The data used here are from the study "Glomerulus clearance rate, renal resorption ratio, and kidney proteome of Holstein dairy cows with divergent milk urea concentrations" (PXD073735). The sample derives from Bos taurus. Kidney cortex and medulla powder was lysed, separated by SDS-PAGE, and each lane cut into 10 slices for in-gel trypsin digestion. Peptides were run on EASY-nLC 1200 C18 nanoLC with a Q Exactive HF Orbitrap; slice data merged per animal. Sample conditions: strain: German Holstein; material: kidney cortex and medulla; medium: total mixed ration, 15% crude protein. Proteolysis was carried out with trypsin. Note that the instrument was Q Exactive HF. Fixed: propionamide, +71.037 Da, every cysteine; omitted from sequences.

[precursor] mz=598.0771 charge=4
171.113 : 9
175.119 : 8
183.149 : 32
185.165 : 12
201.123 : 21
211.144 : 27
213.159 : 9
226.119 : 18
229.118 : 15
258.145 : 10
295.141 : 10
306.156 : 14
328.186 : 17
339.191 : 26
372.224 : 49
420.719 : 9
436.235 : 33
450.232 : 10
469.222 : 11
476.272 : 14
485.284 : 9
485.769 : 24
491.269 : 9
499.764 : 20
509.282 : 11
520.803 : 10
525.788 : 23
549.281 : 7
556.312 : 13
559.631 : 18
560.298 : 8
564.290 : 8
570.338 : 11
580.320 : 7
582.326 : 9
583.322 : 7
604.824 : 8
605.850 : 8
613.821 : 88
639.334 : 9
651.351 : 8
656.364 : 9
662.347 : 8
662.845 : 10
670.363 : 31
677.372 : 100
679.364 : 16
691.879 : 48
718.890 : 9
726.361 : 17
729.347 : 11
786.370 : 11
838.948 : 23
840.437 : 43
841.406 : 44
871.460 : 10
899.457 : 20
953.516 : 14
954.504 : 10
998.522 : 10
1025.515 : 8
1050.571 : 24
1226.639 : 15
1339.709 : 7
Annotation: 171.113 -> int(GI); 183.149 -> int(LP-CO); 185.165 -> int(IV-CO); 201.123 -> int(LD-CO); 211.144 -> int(LP); 213.159 -> int(IV); 226.119 -> int(PQ); 229.118 -> int(LD); 258.145 -> y2-NH3; 306.156 -> int(PAH); 328.186 -> int(VLD); 339.191 -> y6^2+; 372.224 -> y3; 420.719 -> y7^2+; 450.232 -> b8^2+; 469.222 -> int(YPAH); 485.284 -> b4; 491.269 -> y4-H2O; 499.764 -> b9^2+; 509.282 -> y4; 525.788 -> y9^2+; 556.312 -> b10^2+; 580.320 -> y5; 582.326 -> y10^2+; 604.824 -> b11-H2O^2+; 613.821 -> b11^2+; 670.363 -> b12^2+; 677.372 -> y6; 718.890 -> b13^2+; 729.347 -> b6; 786.370 -> b7; 840.437 -> y7; 871.460 -> a8; 899.457 -> b8; 953.516 -> y8; 998.522 -> b9; 1050.571 -> y9; 1226.639 -> b11; 1339.709 -> b12
Potential peptides: {"ARKEEDGIVLDLPLYPAHPQK": "99%"}
Modified residues: none; Chemical formula: C108H173N29O32; Share of listed intensity explained: 68%; Bond coverage: 14 of 20; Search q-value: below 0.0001; Protein match: Phenazine biosynthesis-like domain-containing protein (PBLD, Q2HJF4); Species: Bos taurus; Precursor neutral mass: 2388.279 Da; Stretches of unproven order: A1-E4, E5-D6, P19-K21